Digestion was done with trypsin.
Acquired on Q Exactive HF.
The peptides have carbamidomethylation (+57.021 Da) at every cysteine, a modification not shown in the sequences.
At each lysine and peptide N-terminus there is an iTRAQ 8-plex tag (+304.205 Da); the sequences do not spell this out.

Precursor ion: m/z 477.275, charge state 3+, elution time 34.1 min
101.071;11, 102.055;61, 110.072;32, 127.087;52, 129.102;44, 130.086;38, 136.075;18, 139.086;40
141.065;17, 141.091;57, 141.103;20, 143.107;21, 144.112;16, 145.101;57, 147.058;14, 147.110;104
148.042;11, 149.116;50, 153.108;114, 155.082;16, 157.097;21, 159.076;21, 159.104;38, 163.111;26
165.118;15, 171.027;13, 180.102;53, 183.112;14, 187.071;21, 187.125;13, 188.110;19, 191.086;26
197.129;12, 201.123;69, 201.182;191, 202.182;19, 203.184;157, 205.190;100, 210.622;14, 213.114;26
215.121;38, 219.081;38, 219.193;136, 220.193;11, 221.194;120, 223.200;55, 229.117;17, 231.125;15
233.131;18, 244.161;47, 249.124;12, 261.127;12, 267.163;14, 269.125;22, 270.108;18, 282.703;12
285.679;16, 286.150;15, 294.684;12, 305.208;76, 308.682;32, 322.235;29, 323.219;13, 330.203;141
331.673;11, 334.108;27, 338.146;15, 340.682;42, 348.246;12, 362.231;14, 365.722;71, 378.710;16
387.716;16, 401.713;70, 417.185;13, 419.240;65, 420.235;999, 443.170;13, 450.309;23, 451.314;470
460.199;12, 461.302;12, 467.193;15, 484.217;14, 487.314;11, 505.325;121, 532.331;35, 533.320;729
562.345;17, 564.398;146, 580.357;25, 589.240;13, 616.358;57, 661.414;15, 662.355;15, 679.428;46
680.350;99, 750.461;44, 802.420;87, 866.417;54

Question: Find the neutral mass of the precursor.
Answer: 1428.803 Da, found by subtracting 1.00728 from the m/z and multiplying the difference by 3.

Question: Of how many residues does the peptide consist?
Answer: It has 7 residues.

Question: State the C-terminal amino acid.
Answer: K (lysine).

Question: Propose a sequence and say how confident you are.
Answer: DLM[+15.9949]ADLK (99%)

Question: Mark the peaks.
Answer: internal AD-CO at 159.076 | internal AD at 187.071 | internal DL-CO at 201.123 | internal DL at 229.117 | internal LM[+15.9949]-CO at 233.131 | internal LM[+15.9949] at 261.127 | y2^2 at 282.703 | cleaved tag at 305.208 | b1 at 420.235 | y1 at 451.314 | a2 at 505.325 | b2 at 533.320 | y2 at 564.398 | b3-CH4SO at 616.358 | y3-H2O at 661.414 | y3 at 679.428 | b3 at 680.350 | y4 at 750.461 | b5-CH4SO at 802.420 | b5 at 866.417

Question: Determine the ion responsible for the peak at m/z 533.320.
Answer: Peak at m/z 533.320, assigned b2: the first 2 residues (DL), charge 1+.

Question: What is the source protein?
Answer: Annexin (A0A8C2RM88), residues 490 to 496 (other genes whose proteins hold it: 2).

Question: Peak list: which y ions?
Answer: y1, y2, y3 and y4.

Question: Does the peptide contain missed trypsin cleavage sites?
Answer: No missed sites.